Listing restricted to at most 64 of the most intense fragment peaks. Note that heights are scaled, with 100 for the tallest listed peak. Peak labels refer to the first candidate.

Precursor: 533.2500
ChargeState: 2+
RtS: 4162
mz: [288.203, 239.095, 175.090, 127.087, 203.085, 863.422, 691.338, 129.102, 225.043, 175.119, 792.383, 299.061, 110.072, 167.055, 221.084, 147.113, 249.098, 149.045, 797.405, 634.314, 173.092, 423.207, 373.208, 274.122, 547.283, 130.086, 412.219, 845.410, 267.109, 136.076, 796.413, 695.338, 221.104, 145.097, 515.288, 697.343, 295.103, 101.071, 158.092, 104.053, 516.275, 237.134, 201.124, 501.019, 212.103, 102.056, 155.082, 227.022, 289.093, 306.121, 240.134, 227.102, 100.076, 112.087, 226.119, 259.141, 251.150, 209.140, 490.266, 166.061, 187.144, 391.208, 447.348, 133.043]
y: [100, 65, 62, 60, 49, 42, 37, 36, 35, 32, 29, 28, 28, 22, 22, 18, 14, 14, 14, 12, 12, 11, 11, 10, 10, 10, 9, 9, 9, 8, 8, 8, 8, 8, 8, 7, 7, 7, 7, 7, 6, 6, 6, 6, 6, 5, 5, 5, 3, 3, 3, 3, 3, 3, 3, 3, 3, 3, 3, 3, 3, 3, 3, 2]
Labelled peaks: 288.203 (y2) | 175.090 (a2) | 203.085 (b2) | 863.422 (y9) | 691.338 (y7) | 175.119 (y1) | 792.383 (y8) | 634.314 (y6) | 173.092 (int AT) | 423.207 (y9-H2O^2+) | 274.122 (b3) | 547.283 (y5) | 845.410 (y9-H2O) | 145.097 (int AT-CO) | 158.092 (y1-NH3) | 104.053 (imm(M)) | 155.082 (int AT-H2O) | 112.087 (imm(R-NH3)) | 490.266 (y4)
Assignment: AMATGSGSN(+0.98)LR, probability 90%
Precursor mass error: -6.2 ppm
Backbone bonds with an ion: 8 of 10
From protein: Protein FAM209A (FAM209A, Q5JX71)
Residues: 136-146
Species: Homo sapiens
Stretches of unproven order: A1-M2, S8-N9

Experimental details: Taxonomy: Homo sapiens. Sample conditions: material: ejaculated spermatozoa. Protease: trypsin. Fragmentation type: HCD.